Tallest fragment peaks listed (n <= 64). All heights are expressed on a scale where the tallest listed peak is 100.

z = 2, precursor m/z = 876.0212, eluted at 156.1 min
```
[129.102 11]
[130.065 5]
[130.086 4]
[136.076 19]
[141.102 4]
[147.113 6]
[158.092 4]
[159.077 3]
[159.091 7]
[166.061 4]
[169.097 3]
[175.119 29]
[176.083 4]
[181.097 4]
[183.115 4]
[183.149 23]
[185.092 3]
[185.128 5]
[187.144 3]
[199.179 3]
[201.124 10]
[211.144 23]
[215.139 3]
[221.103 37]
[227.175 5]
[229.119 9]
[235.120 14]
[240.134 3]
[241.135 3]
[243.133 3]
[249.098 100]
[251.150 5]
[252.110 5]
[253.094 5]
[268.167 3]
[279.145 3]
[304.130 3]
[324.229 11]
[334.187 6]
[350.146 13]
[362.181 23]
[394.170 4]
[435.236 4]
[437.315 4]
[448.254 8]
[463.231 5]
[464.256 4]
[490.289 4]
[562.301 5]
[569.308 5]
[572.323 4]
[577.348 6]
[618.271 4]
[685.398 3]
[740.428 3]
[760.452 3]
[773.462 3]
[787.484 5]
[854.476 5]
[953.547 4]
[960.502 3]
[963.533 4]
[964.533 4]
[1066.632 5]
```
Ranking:
  (pyro)-QHLPIILVNHLTLEK, 99%
PTMs: cyclisation to pyroglutamate on the N-terminus
Formula: C82H135N21O21
Mass error: +7.8 ppm
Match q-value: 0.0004
Species: Chlamydomonas reinhardtii
Residues whose order the peaks leave open: Q1-H2, P4-I5, H10-L11, T12-E14
Peaks accounted for: b2 249.10, a2 221.10, b3 362.18, internal-LPI 324.23, y1-18 129.10, y1 147.11, a3 334.19, y9 1066.63, y7 854.48, internal-LPII 437.32, b5 572.32, y1-17 130.09, y8 953.55, y4 490.29, y6 740.43, b6 685.40

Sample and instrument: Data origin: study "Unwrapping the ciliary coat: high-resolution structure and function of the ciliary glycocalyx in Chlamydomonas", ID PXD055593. Biological source: Chlamydomonas reinhardtii. Experimental condition: strain: M32; genotype: wild type; material: isolated cilia. The proteins had been digested by trypsin. The spectra come from Q Exactive HF, and fragmentation was by HCD.